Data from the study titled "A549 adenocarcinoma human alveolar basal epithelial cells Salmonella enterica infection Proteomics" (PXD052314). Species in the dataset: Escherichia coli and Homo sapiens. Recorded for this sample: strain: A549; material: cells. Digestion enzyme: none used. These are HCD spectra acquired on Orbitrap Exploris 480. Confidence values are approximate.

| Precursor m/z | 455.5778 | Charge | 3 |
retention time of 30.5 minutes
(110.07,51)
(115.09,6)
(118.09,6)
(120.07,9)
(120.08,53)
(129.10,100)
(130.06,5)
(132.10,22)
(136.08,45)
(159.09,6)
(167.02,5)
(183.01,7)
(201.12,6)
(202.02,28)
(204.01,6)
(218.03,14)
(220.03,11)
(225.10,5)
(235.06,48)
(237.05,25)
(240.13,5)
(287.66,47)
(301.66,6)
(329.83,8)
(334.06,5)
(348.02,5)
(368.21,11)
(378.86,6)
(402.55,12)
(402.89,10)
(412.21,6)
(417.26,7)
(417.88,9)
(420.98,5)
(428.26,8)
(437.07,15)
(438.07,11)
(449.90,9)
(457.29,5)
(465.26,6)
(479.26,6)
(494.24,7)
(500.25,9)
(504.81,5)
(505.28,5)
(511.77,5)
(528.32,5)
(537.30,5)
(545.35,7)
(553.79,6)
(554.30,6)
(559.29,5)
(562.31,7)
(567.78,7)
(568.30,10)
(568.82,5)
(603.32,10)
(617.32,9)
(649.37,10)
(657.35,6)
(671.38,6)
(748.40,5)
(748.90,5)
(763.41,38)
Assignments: y1 +L (132.10), y5 (649.37), y6 +N (763.41), b3 +PRN (368.21), b4 +P (465.26), b5++ +H (301.66), b9++ (567.78), b10++ +V (617.32), precursor-NH3+++ (449.90), Imm-H (110.07), Imm-F (120.08)
Possible sequences: {"PRNPHNDRFVL": "99%"}
Chemical formula: C60H93N21O16
Precursor error: +0.5 ppm
Matched intensity: 26%
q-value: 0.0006
From protein: Transketolase (TKT, P29401)
Protein positions: 63-73
Stretches of unproven order: P1-N3, D7-F9